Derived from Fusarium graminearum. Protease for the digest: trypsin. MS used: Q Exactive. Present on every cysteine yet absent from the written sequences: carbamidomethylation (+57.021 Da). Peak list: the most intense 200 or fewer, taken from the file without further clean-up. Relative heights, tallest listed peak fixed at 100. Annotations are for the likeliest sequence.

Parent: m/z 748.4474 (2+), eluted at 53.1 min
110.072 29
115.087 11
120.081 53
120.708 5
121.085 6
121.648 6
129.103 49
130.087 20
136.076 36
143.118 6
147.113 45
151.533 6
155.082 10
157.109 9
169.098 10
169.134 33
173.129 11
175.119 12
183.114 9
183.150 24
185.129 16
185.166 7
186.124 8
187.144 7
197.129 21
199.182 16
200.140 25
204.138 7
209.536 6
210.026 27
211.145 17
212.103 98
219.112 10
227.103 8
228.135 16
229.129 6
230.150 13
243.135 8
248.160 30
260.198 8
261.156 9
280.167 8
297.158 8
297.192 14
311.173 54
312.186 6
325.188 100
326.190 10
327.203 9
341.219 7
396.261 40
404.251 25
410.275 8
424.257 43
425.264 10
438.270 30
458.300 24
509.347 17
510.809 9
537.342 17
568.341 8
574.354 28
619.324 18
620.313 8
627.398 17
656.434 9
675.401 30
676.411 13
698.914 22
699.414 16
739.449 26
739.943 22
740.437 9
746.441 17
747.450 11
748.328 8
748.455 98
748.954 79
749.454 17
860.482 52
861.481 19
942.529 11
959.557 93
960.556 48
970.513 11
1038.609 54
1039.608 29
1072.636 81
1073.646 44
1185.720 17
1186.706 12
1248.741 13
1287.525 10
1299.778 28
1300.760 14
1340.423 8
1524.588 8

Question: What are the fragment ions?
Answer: y1-H2O 129.103, y1-NH3 130.087, y1 147.113, a2 169.134, b2 197.129, internal GLG 228.135, y2 260.198, b3 311.173, internal PNI 325.188, internal PNI+i 326.190, internal IVN 327.203, internal NII 341.219, a4 396.261, y4 404.251, b4 424.257, b4+i 425.264, internal PNII 438.270, a5 509.347, b5 537.342, y6 574.354, y7 675.401, y14²⁺ 698.914, y14²⁺+i 699.414, precursor-H2O²⁺ 739.449, y8 746.441, y8+i 747.450, y9 860.482, y9+i 861.481, y10-NH3 942.529, y10 959.557, y10+i 960.556, y11 1072.636, y11+i 1073.646, y12 1185.720, y13 1299.778

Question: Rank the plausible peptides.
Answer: VPNIIVNATGLGSLK - confident, 99%